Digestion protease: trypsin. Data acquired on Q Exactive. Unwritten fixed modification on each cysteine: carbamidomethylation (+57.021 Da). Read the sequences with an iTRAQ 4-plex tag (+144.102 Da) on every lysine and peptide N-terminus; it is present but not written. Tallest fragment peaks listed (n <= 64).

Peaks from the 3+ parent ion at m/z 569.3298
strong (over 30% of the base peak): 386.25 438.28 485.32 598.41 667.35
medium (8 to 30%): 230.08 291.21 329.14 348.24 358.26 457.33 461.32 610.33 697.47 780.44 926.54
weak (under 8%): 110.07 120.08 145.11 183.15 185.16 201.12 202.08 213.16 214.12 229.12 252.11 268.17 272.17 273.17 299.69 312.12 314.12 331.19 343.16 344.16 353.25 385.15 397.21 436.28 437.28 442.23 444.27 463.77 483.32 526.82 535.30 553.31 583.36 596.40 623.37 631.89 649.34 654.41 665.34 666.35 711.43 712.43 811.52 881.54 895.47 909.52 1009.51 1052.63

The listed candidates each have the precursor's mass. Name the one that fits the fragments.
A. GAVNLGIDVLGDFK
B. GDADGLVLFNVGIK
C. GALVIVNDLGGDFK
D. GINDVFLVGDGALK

C fits best. How many b and y ions does each candidate match? 5 for A, 2 for B, 15 for C and 1 for D.

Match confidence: near certain, 99%
Peak assignments: 485.32 is b4, 438.28 is y2, 598.41 is b5, 667.35 is y5, 386.25 is b3, 291.21 is y1, 926.54 is b8, 697.47 is b6, 230.08 is ND internal, 457.33 is a4, 610.33 is y4, 329.14 is VND internal, 780.44 is y6, 358.26 is a3, 145.11 is cleaved tag, 120.08 is imm. F, 273.17 is b2, 553.31 is y3, 201.12 is DL-CO internal, 214.12 is VN internal, 895.47 is y7, 1009.51 is y8, 202.08 is ND-CO internal, 649.34 is y5-H2O, 185.16 is LV-CO internal, 343.16 is NDL internal, 213.16 is LV internal, 229.12 is DL internal, 442.23 is IVND internal, 811.52 is b7, 535.30 is y3-H2O, 909.52 is b8-NH3